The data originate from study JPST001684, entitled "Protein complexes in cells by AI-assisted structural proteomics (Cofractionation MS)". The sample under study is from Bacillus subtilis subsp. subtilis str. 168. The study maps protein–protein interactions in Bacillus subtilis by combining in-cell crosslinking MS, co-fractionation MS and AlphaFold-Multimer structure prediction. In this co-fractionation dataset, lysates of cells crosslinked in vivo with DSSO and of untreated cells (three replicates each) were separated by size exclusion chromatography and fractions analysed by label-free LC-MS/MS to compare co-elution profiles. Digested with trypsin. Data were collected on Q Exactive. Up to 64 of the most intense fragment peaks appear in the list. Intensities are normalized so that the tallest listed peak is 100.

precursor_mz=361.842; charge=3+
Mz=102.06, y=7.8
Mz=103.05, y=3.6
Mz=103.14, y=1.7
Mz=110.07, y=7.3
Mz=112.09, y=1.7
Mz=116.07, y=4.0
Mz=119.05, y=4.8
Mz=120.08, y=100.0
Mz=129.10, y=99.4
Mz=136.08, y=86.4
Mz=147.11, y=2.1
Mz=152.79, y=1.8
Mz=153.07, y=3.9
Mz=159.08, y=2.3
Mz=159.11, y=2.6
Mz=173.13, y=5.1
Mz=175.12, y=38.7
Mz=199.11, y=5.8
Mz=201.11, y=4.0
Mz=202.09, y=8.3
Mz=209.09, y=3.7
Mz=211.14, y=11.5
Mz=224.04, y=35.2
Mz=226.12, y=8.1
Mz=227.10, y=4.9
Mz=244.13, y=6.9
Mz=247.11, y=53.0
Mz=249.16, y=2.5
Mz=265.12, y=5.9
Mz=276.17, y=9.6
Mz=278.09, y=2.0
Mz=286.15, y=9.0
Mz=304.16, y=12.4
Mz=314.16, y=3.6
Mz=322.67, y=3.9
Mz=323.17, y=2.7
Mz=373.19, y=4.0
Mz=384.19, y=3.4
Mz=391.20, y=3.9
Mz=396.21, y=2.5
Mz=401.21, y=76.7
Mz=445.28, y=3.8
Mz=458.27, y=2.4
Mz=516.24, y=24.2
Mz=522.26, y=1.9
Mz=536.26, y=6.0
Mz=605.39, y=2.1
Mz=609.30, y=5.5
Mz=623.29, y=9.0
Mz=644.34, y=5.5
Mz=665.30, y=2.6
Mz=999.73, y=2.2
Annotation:
- y1 +R, 175.12
- y2 +E, 304.16
- y3 +P, 401.21
- y3^2, 201.11
- y4 +D, 516.24
- y5 +K, 644.34
- y5^2, 322.67
- y6^2 +F, 396.21
- y2-H2O, 286.15
- y3-NH3, 384.19
- y5-NH3^2, 314.16
- b5-H2O, 665.30
- a1, 102.06
- a2, 265.12
- int. PE-CO, 199.11
- int. PE-H2O, 209.09
- int. PE, 227.10
- int. KD, 244.13
- int. FK, 276.17
- int. FKD, 391.20
- imm(R-NH3), 112.09
- imm(F), 120.08
- imm(Y), 136.08
Candidate peptides:
#1 EYFKDPER (0.99)
Modifications: none
Calculated monoisotopic mass: 1082.5033 Da
Species: Bacillus subtilis